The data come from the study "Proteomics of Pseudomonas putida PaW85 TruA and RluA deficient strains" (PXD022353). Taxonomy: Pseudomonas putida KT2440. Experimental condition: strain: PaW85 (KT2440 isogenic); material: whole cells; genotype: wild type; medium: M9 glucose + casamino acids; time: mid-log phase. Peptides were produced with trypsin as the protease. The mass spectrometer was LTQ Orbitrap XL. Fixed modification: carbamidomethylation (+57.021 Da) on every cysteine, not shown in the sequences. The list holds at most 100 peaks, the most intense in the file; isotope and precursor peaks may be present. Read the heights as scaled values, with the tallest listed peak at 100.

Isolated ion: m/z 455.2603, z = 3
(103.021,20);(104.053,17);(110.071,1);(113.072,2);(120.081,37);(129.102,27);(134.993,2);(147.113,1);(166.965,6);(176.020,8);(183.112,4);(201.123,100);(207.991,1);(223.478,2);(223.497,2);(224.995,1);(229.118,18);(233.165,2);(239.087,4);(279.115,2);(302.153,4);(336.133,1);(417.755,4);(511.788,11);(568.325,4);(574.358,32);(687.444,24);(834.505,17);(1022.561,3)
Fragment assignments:
* 147.113 = y1
* 574.358 = y5
* 687.444 = y6
* 834.505 = y7
* 417.755 = y7++
* 1022.561 = y9
* 511.788 = y9++
* 568.325 = y10++
* 229.118 = b2
* 129.102 = y1-H2O
* 201.123 = a2
* 279.115 = int. MF
* 302.153 = int. LGM
* 104.053 = M immonium
* 120.081 = F immonium
Suggested sequence: DLLGMFIGELKK (0.99)
Modifications: none
Elemental formula: C63H106N14O17S
Calculated mass: 1362.7581 Da
Matched intensity: 84%
Bonds covered: 6 of 11
Source protein: DnaK protein (PP_4849, Q88DH6)
Precursor neutral mass: 1362.759 Da
Order taken from the database: D1-L2, G4-M5, G8-K11